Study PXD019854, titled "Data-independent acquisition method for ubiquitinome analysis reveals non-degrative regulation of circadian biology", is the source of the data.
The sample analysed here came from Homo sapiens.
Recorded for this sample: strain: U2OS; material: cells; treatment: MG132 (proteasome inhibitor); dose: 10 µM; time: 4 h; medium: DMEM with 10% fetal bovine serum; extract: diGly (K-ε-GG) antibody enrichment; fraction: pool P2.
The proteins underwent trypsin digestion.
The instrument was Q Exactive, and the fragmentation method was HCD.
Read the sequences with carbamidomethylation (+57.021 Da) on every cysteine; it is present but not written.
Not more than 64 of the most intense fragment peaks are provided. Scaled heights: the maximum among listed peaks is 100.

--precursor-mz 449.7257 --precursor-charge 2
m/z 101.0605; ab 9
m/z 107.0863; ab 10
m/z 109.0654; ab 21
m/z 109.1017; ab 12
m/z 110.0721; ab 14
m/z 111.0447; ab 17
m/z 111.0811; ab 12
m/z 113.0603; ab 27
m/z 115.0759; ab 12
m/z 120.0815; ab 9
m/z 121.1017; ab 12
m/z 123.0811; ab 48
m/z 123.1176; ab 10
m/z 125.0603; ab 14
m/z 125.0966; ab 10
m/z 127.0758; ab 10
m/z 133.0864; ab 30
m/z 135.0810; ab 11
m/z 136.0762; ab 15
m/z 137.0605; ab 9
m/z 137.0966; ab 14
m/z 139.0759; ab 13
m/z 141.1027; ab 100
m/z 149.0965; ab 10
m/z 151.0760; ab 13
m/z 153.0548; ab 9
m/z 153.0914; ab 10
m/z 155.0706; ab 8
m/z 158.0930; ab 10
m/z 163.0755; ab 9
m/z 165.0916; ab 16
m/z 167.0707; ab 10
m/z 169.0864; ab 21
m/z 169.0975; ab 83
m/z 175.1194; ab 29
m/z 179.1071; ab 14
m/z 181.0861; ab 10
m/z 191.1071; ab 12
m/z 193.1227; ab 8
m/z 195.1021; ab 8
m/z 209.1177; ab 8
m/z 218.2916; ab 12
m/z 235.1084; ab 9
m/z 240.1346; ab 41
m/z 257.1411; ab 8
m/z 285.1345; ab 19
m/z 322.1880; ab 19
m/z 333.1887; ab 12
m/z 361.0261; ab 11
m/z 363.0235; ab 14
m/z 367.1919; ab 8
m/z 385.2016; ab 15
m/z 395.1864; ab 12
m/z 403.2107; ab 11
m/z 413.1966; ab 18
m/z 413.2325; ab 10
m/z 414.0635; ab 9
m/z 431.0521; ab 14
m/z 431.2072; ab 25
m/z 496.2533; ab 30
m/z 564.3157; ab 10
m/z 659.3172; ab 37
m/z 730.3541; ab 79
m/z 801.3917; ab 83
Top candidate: PAAYYASR
Reliability: 99%
Mods: none; Chemical formula: C41H59N11O12; Theoretical neutral mass: 897.4345 Da; Mass error: +2.6 ppm; Intensity explained: 43%; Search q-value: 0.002; Protein match: Glucose-6-phosphatase 3 (G6PC3, Q9BUM1); Position in protein: 44-51; Species: Homo sapiens
Fragment annotation:
- y1+ +R, 175.12
- y3+ +AS, 333.19
- y4+ +Y, 496.25
- y5+ +Y, 659.32
- y6+ +A, 730.35
- y7+ +A, 801.39
- b2+ +PA, 169.10
- b3+ +A, 240.13
- y1-NH3+, 158.09
- a2+, 141.10
- AY internal, 235.11
- immonium Y, 136.08